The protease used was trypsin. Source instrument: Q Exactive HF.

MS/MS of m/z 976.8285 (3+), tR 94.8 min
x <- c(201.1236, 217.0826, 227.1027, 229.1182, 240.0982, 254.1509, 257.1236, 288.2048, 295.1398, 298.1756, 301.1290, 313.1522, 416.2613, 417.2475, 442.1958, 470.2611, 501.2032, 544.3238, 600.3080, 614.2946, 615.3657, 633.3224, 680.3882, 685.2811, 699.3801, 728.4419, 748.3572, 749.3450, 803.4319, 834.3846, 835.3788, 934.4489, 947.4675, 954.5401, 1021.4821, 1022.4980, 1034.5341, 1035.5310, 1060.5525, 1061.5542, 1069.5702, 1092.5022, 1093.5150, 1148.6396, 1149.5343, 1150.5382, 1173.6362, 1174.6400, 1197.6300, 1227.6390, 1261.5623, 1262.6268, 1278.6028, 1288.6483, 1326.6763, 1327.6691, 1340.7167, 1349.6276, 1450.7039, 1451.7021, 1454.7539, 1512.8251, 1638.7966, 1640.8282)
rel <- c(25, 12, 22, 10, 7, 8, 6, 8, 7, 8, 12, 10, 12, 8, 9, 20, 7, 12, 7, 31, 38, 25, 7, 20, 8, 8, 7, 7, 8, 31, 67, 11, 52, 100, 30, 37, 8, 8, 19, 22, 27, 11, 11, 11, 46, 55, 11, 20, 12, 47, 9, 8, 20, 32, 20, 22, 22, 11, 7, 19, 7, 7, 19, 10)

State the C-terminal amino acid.
R (arginine).

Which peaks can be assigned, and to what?
mz,ion
288.2048,y2
416.2613,y3
544.3238,y4
615.3657,y5
728.4419,y6
954.5401,y8
1069.5702,y9
1197.6300,y10
1326.6763,y11
1227.6390,y21++
1327.6691,y23++
1034.5341,b9
1092.5022,b19-NH3++
1035.5310,b9 isotope

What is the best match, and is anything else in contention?
HHAEIYGILLDPSREQDPEIAQQLR
Match confidence: 90%
Probably mixed in: EVWQLHLGAIDTLTAQGASVSDSEIER [z=3] - b2 229.1182, y3 417.2475, y5 633.3224, y7 835.3788, y8 934.4489, y9 1021.4821